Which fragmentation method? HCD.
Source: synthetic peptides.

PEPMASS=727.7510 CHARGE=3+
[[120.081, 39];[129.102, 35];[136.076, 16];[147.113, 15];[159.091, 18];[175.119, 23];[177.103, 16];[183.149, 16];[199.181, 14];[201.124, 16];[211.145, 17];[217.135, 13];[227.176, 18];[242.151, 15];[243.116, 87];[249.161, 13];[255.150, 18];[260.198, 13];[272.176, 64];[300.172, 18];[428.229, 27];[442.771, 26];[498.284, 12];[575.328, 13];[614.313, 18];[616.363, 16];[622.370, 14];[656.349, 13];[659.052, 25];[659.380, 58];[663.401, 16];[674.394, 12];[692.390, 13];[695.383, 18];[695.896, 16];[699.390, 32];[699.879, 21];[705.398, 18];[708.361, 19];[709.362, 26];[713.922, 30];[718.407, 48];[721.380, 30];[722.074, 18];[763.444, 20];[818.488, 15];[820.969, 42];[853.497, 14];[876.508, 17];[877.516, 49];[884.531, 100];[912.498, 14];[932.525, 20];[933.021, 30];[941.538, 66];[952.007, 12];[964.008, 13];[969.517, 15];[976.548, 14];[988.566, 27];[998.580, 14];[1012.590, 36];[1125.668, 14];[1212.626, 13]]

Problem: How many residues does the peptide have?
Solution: Its length is 19 residues.

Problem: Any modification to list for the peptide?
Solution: No.

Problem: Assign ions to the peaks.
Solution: 159.091 (immonium W); 175.119 (y1); 183.149 (int. PL-28); 199.181 (int. LL-28); 201.124 (int. VT); 211.145 (int. PL); 227.176 (int. LL); 242.151 (int. IQ); 272.176 (a2); 300.172 (b2); 428.229 (b3); 442.771 (y8^2+); 498.284 (y9-17^2+); 575.328 (y5); 656.349 (b5); 663.401 (y12^2+); 674.394 (y6); 705.398 (y13-17^2+); 713.922 (y13^2+); 722.074 (parent-17^3+); 763.444 (y14^2+); 820.969 (y15^2+); 877.516 (y16^2+); 884.531 (y8); 932.525 (y17-18^2+); 933.021 (y17-17^2+); 941.538 (y17^2+); 1012.590 (y9); 1125.668 (y10)

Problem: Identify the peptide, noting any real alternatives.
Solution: WIQIDVTSLLQPLVASNKR (confident, 99%)

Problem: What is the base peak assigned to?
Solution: Ion y8 is the peak at m/z 884.531: the last 8 residues (PLVASNKR), charge 1+.

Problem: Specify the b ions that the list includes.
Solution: b2, b3 and b5.

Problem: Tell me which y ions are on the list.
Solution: y1, y5, y6, y8, y9, y10, y12, y13, y14, y15, y16 and y17.